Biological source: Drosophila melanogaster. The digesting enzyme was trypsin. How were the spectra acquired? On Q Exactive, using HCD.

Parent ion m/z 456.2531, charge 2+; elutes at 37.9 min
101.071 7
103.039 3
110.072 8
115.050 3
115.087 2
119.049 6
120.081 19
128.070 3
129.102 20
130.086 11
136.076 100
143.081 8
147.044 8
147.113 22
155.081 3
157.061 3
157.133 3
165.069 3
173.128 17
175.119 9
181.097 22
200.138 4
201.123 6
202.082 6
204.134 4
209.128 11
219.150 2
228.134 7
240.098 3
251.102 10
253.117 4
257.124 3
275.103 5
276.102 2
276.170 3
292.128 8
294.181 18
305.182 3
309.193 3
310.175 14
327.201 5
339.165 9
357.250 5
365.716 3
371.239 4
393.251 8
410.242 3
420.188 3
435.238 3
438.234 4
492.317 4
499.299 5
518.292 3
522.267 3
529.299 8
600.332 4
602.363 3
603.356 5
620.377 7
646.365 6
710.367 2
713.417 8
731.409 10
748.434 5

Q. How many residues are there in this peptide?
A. Number of residues: 7.

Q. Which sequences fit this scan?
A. YQQVVFK 99%

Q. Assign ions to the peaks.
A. 101.071 -> immonium Q; 120.081 -> immonium F; 129.102 -> y(1)-H2O; 130.086 -> y(1)-NH3; 136.076 -> immonium Y; 147.113 -> y(1); 200.138 -> internal-QV-CO; 228.134 -> internal-QV; 257.124 -> internal-QQ; 275.103 -> b(2)-NH3; 276.170 -> y(2)-H2O; 292.128 -> b(2); 294.181 -> y(2); 327.201 -> internal-QVV; 393.251 -> y(3); 420.188 -> b(3); 492.317 -> y(4); 620.377 -> y(5); 731.409 -> y(6)-NH3; 748.434 -> y(6)

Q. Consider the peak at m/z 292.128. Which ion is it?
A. m/z 292.128 is identified as b(2), representing the first 2 residues (YQ), charge 1+.

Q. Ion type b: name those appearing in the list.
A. b2 and b3.

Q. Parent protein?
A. Eukaryotic translation initiation factor 3 subunit H (eIF3h, Q9U9Q4), residues 244 to 250.